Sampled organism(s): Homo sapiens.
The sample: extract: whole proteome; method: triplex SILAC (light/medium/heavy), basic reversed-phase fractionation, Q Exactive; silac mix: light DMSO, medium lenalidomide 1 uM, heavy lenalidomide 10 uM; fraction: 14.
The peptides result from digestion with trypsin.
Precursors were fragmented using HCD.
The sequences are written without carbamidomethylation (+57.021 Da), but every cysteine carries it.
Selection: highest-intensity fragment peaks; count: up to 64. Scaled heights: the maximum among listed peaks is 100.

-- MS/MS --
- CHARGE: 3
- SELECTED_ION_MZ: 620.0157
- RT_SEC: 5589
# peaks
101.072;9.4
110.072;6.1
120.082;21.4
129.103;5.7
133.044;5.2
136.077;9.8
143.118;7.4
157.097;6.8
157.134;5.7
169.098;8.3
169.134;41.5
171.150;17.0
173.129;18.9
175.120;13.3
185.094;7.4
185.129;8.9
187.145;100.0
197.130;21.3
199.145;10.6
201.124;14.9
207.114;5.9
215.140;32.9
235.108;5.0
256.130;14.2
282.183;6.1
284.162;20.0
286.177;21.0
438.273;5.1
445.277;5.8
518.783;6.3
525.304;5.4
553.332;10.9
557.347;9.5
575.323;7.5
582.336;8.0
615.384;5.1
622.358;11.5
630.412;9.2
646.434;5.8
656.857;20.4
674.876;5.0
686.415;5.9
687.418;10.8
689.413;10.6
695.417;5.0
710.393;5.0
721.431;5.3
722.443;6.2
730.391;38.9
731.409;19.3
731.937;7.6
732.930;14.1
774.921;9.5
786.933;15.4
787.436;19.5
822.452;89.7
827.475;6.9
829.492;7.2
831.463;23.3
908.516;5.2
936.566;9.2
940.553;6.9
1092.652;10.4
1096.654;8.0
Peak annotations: 175.120: y1+ +R | 630.412: y5+ | 518.783: y9++ | 575.323: y10++ +L | 656.857: y11++ +Y | 730.391: y12++ +F | 786.933: y13++ +L | 822.452: y14++ +A | 215.140: b2+ +TI | 286.177: b3+ +A | 197.130: b2-H2O+ | 187.145: a2+ | 157.134: int(IA-CO) | 173.129: int(SI-CO) | 185.129: int(IA) | 201.124: int(SI) | 207.114: int(SF-CO) | 235.108: int(SF) | 120.082: immonium F | 136.077: immonium Y | 787.436: y13++ 13C
Peptide candidates:
  TIALFYLGSFDSIVRR [0.99]
Modified residues: none
Precursor mass error: +5.6 ppm
Explained intensity: 54%
Protein: 3-ketodihydrosphingosine reductase (KDSR, Q06136)
Location: 302-317
Taxon: Homo sapiens
Residues whose order the peaks leave open: T1-I2, G8-D11, S12-R15